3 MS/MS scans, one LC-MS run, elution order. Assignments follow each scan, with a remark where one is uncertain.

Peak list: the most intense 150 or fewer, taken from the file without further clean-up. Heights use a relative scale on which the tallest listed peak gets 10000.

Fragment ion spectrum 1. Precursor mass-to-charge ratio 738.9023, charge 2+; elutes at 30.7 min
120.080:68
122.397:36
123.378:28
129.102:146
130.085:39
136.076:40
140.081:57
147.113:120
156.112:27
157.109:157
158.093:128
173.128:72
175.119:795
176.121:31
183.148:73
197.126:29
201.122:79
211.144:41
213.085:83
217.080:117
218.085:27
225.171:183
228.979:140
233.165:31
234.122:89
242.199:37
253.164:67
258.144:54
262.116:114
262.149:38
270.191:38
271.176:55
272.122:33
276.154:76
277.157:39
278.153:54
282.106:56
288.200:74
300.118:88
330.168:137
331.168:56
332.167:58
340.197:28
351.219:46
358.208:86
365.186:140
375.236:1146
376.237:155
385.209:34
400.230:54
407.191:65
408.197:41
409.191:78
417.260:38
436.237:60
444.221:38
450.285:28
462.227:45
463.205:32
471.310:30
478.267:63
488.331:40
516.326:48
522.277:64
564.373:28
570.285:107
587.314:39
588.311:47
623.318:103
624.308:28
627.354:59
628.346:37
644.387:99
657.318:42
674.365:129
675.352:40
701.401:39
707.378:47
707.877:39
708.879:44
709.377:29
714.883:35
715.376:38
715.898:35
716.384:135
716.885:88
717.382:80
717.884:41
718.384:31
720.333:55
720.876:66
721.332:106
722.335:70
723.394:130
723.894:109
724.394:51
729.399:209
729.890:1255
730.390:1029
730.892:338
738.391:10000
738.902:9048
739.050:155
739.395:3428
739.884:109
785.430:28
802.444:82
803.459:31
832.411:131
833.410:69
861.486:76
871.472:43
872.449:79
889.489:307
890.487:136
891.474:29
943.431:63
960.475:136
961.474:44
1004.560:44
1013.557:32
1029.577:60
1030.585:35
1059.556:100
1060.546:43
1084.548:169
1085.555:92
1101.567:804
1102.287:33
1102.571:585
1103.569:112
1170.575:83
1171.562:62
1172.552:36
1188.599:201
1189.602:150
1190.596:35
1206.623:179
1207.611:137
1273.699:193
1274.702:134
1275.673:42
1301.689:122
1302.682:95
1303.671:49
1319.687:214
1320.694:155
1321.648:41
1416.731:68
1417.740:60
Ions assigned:
175.119	y1 +R
288.200	y2 +I
375.236	y3 +S
587.314	y5 +PD
832.411	y8 +GTS
960.475	y9 +Q
1059.556	y10 +V
1206.623	y11 +F
1319.687	y12 +I
270.191	b2 +RI
417.260	b3 +F
516.326	b4 +V
644.387	b5 +Q
701.401	b6 +G
802.444	b7 +T
889.489	b8 +S
1101.567	b10 +PD
1188.599	b11 +S
1301.689	b12 +I
157.109	y1-H2O
158.093	y1-NH3
271.176	y2-NH3
358.208	y3-NH3
570.285	y5-NH3
657.318	y6-NH3
943.431	y9-NH3
253.164	b2-NH3
400.230	b3-NH3
627.354	b5-NH3
785.430	b7-NH3
871.472	b8-H2O
872.449	b8-NH3
436.237	b8-H2O^2
1084.548	b10-NH3
1170.575	b11-H2O
1171.562	b11-NH3
242.199	a2
488.331	a4
729.399	precursor-H2O^2
729.890	precursor-NH3^2
173.128	internal SI-CO
201.122	internal SI
213.085	internal PD
282.106	internal SPD-H2O
300.118	internal SPD
120.080	imm(F)
176.121	y1 13C
376.237	y3 13C
730.390	precursor-NH3^2 13C
730.892	precursor-NH3^2 13C2
833.410	y8 13C
890.487	b8 13C
961.474	y9 13C
1085.555	b10-NH3 13C
1102.571	b10 13C
1103.569	b10 13C2
1189.602	b11 13C
1190.596	b11 13C2
1302.682	b12 13C
1320.694	y12 13C
Proposed sequence: RIFVQGTSPDSIR isolated at M+1
How sure: 99%
Formula: C64H106N20O20
Bonds covered: 11 of 12
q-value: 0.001

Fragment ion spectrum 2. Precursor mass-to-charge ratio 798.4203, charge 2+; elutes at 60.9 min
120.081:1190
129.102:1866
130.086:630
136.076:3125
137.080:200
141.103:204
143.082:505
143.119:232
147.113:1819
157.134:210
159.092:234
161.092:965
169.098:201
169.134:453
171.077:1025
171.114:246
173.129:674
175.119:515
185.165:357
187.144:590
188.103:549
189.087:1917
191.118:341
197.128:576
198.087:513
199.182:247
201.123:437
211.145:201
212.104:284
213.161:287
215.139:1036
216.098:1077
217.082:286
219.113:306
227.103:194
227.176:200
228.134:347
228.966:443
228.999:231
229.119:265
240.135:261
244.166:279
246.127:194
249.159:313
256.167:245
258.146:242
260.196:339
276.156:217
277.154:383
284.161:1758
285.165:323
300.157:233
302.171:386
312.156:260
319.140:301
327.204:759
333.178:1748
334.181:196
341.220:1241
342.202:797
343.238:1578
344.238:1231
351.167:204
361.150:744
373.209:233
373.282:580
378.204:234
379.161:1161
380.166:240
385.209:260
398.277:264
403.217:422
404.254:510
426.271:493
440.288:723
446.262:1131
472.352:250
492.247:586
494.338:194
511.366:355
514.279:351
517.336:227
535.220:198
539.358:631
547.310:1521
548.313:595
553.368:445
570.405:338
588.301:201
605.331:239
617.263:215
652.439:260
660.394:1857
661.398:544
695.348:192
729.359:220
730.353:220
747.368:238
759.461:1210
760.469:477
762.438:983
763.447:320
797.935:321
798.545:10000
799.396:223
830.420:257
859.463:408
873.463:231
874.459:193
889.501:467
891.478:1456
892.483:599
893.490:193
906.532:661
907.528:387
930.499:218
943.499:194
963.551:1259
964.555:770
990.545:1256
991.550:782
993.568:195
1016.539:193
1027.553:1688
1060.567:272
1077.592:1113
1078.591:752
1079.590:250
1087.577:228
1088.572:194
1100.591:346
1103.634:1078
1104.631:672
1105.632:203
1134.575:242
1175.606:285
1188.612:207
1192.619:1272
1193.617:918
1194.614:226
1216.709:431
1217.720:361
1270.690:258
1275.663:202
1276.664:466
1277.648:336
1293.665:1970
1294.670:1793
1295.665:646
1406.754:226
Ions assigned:
147.113	y1 +K
276.156	y2 +E
333.178	y3 +G
446.262	y4 +I
547.310	y5 +T
660.394	y6 +L
759.461	y7 +V
906.532	y8 +F
963.551	y9 +G
1077.592	y10 +N
1192.619	y11 +D
1293.665	y12 +T
1406.754	y13 +I
189.087	b2 +TS
302.171	b3 +I
403.217	b4 +T
129.102	y1-H2O
130.086	y1-NH3
258.146	y2-H2O
889.501	y8-NH3
1060.567	y10-NH3
1175.606	y11-NH3
588.301	y11-NH3^2
1275.663	y12-H2O
171.077	b2-H2O
284.161	b3-H2O
385.209	b4-H2O
161.092	a2
300.157	internal IGE
319.140	internal NGF
120.081	imm(F)
285.165	b3-H2O 13C
334.181	y3 13C
548.313	y5 13C
661.398	y6 13C
760.469	y7 13C
907.528	y8 13C
964.555	y9 13C
1078.591	y10 13C
1079.590	y10 13C2
1193.617	y11 13C
1194.614	y11 13C2
1276.664	y12-H2O 13C
1294.670	y12 13C
1295.665	y12 13C2
Proposed sequence: TSITDNGFVLTIGEK isolated at M+1
How sure: 99%
Formula: C70H115N17O25
Bonds covered: 13 of 14
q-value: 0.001

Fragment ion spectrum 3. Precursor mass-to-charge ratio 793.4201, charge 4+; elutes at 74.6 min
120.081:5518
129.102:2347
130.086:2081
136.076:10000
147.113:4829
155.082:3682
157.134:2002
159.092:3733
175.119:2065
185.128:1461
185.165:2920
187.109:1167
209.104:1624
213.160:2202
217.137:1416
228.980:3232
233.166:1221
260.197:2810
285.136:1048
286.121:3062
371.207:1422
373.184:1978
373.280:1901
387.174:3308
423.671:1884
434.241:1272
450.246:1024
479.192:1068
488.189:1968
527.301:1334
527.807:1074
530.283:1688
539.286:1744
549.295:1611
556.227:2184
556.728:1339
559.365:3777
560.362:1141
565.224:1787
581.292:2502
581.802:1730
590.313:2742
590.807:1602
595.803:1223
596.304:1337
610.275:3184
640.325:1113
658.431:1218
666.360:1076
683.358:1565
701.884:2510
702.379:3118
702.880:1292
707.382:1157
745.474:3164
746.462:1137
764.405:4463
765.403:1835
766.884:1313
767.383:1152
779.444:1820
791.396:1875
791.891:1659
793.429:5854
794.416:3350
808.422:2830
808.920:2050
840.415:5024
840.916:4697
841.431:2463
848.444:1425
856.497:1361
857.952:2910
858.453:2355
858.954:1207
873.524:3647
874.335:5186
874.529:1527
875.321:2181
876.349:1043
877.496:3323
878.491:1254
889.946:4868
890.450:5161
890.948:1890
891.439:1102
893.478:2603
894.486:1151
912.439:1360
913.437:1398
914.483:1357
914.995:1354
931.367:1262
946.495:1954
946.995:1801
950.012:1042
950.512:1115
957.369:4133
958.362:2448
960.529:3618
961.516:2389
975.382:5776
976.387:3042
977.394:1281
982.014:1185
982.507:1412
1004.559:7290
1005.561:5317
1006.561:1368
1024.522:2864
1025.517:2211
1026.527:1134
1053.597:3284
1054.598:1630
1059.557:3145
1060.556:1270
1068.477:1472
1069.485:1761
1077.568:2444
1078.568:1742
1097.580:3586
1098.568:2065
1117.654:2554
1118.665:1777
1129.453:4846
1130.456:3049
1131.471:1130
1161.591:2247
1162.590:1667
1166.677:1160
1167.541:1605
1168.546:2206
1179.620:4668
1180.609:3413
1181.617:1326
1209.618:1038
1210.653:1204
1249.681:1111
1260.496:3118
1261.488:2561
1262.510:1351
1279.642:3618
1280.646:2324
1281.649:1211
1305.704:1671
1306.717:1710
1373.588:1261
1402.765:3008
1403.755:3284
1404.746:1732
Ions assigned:
147.113	y1 +K
1179.620	y10
590.313	y10^2
683.358	y11^2 +W
791.396	y13^2 +TD
1059.557	y17^2
1024.522	y25^3
213.160	b2 +VL
1053.597	b9
527.301	b9^2
1166.677	b10 +L
1180.609	b20^2
129.102	y1-H2O
130.086	y1-NH3
1161.591	y10-H2O
581.802	y10-NH3^2
1249.681	b21-H2O^2
185.165	a2
120.081	imm(F)
136.076	imm(Y)
159.092	imm(W)
527.807	b9^2 13C
791.891	y13^2 13C
1054.598	b9 13C
1162.590	y10-H2O 13C
Proposed sequence: VLNK(me)VLEQDLYFITDWPAEARPFYTK
How sure: 20%
Could also be: VLNKVLEQD(me)LYFITDWPAEARPFYTK, 10%; VLNKVLE(me)QDLYFITDWPAEARPFYTK, 5%
These differ only in where the modification sits.

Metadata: Experimental condition: organism: Metallosphaera javensis; material: whole cells; treatment: none (host monoculture). Digestion of the proteins employed trypsin. Peptides were fragmented with HCD and the spectra were recorded on Orbitrap Exploris 480.